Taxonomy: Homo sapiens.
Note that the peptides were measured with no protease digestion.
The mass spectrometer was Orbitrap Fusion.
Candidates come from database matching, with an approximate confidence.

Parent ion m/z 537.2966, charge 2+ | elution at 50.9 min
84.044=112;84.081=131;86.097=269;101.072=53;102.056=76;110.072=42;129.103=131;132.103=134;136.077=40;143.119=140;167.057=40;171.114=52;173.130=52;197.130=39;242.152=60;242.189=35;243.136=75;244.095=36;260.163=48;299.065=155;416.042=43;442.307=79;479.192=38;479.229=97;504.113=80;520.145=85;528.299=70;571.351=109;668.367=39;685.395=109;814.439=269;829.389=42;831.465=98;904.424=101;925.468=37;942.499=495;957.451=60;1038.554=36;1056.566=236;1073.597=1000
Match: KISIENEQL (99%)
Calculated mass: 1072.5764 Da
Precursor mass error: +2.1 ppm
Backbone bonds with an ion: 6 of 8
Protein: Twinfilin-1 (TWF1, Q12792)
Location: 29-37
Species: Homo sapiens
Neutral mass: 1072.579 Da
Order taken from the database: K1-I2, S3-I4
Marked peaks: 1073.597 is precursor, 942.499 is b8, 814.439 is b7, 86.097 is immonium L/I, 132.103 is y1, 84.081 is immonium K-NH3, 84.044 is immonium E-H2O, 571.351 is b5, 685.395 is b6, 442.307 is b4, 102.056 is immonium E, 243.136 is y2-NH3, 528.299 is precursor-H2O++, 242.152 is y2-H2O, 101.072 is immonium Q, 260.163 is y2, 668.367 is b6-NH3, 925.468 is b8-NH3, 242.189 is b2